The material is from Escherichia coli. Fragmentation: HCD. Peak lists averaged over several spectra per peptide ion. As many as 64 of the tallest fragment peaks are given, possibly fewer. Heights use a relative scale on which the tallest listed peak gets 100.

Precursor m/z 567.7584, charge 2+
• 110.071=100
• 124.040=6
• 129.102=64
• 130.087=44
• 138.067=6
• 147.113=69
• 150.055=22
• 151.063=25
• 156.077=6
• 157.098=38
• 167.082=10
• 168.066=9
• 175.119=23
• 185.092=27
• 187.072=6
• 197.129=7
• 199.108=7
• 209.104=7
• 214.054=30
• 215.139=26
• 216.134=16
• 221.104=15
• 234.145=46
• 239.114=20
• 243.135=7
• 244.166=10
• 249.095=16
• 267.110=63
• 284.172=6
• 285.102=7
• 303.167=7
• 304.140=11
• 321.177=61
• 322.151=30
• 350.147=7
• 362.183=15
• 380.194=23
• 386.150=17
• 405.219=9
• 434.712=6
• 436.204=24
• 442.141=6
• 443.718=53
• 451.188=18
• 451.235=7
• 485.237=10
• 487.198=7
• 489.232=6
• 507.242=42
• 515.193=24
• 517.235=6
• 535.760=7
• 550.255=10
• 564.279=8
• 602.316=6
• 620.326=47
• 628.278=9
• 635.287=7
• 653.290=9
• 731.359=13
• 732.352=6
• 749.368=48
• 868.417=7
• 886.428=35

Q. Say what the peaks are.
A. 110.071 imm. H; 147.113 y1; 129.102 y1-H2O; 267.110 HE internal; 321.177 y3; 443.718 y8²⁺; 749.368 y7; 620.326 y6; 234.145 y2; 130.087 y1-NH3; 507.242 y5; 886.428 y8; 322.151 b3-CH4SO; 185.092 b2-CH4SO; 215.139 EI-CO internal; 436.204 y4; 515.193 b4; 380.194 HEI internal; 239.114 HE-CO internal; 451.188 b8²⁺; 386.150 b3; 216.134 y2-H2O; 249.095 HE-H2O internal; 362.183 HEI-H2O internal; 731.359 y7-H2O; 485.237 y9-CH4SO²⁺; 628.278 b5; 564.279 b5-CH4SO; 243.135 EI internal; 535.760 precursor-CH4SO²⁺; 487.198 a4; 868.417 y8-H2O; 303.167 y3-H2O; 451.235 HEIA internal; 285.102 M[+15.9949]H internal; 732.352 y7-H2O M+1; 489.232 y5-H2O; 187.072 AD internal; 434.712 y8-H2O²⁺; 517.235 y9²⁺; 602.316 y6-H2O

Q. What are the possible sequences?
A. TM[+15.9949]HEIADSSK (confidence 99%)

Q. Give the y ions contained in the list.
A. y1, y2, y3, y4, y5, y6, y7, y8 and y9.

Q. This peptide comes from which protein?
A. Methyl-accepting chemotaxis protein II (tar, P07017), residues 348 to 357.

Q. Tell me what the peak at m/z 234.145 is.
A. The peak at m/z 234.145 is assigned to y2, which represents the last 2 residues (SK), charge 1+.